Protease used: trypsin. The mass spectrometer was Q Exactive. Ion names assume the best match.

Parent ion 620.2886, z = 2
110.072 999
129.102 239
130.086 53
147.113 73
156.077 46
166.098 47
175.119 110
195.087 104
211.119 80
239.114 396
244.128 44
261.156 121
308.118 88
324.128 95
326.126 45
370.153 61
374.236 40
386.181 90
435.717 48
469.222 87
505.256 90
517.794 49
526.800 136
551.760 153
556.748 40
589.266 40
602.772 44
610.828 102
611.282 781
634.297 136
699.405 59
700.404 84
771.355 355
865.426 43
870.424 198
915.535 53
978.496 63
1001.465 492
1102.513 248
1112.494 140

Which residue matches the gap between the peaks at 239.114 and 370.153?
The spacing of 131.039 matches methionine (M), whose residue mass is 131.040.

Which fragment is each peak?
  175.119 y1
  505.256 y4
  634.297 y5
  771.355 y6
  386.181 y6^2+
  870.424 y7
  435.717 y7^2+
  1001.465 y8
  1102.513 y9
  551.760 y9^2+
  239.114 b2
  370.153 b3
  469.222 b4
  211.119 a2
  611.282 prec-18^2+
  110.072 Imm-H

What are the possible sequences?
HTMVHEQMAR
Estimated probability: 99%

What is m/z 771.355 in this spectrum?
The signal at m/z 771.355 is annotated y6: the last 6 residues (HEQMAR), charge 1+.

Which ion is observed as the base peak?
The peak at m/z 110.072 is assigned to Imm-H, which represents the immonium ion of histidine.